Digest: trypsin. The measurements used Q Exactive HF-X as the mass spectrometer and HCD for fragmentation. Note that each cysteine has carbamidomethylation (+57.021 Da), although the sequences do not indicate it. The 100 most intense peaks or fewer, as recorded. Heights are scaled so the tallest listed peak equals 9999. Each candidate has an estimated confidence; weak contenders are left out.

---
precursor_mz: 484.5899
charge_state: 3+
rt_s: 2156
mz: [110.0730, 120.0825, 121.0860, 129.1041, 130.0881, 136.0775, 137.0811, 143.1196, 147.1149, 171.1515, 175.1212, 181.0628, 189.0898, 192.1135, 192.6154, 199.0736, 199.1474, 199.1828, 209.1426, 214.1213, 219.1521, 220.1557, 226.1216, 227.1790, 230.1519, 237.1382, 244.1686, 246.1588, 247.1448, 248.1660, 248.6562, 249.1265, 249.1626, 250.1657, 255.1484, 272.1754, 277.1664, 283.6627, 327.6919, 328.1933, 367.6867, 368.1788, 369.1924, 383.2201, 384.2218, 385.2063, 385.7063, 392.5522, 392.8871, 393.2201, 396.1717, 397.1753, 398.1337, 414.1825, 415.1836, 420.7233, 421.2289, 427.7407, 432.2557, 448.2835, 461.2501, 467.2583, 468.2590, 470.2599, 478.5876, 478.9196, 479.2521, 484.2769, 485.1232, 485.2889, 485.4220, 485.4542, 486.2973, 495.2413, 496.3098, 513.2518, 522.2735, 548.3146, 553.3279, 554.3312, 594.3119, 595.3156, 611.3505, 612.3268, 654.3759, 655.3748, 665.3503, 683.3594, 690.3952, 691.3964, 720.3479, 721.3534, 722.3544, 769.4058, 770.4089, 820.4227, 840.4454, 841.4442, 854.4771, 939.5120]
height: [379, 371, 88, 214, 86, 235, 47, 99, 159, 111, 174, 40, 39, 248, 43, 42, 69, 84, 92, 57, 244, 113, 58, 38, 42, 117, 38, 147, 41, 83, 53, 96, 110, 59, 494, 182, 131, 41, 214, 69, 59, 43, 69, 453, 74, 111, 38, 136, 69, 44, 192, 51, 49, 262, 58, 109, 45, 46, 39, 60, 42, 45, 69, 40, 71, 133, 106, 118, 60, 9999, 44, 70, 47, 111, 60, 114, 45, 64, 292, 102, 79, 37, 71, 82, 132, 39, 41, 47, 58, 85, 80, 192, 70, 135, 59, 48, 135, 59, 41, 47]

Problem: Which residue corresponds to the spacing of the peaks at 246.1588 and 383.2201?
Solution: Gap: 137.0613 | Match: histidine (H) | Residue mass: 137.0589

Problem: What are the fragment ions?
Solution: 175.1212 (y1), 246.1588 (y2), 383.2201 (y3), 192.1135 (y3²⁺), 496.3098 (y4), 248.6562 (y4²⁺), 553.3279 (y5), 277.1664 (y5²⁺), 654.3759 (y6), 327.6919 (y6²⁺), 769.4058 (y7), 385.2063 (y7²⁺), 840.4454 (y8), 420.7233 (y8²⁺), 939.5120 (y9), 470.2599 (y9²⁺), 392.5522 (y11³⁺), 414.1825 (b3), 513.2518 (b4), 612.3268 (b5), 683.3594 (b6), 461.2501 (y9-H2O²⁺), 396.1717 (b3-H2O), 495.2413 (b4-H2O), 594.3119 (b5-H2O), 665.3503 (b6-H2O), 249.1265 (a2), 478.5876 (parent-H2O³⁺), 478.9196 (parent-NH3³⁺), 171.1515 (internal VV-CO), 199.1474 (internal VV), 209.1426 (internal HV-CO), 237.1382 (internal HV), 110.0730 (imm. H), 120.0825 (imm. F), 121.0860 (imm. F 13C), 192.6154 (y3²⁺ 13C), 328.1933 (y6²⁺ 13C), 384.2218 (y3 13C), 385.7063 (y7²⁺ 13C), 392.8871 (y11³⁺ 13C), 393.2201 (y11³⁺ 13C2), 397.1753 (b3-H2O 13C), 415.1836 (b3 13C), 421.2289 (y8²⁺ 13C), 479.2521 (parent-NH3³⁺ 13C), 554.3312 (y5 13C), 595.3156 (b5-H2O 13C), 655.3748 (y6 13C), 770.4089 (y7 13C), 841.4442 (y8 13C)

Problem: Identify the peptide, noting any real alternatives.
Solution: EFHVVADTGIHAR (confidence 0.99)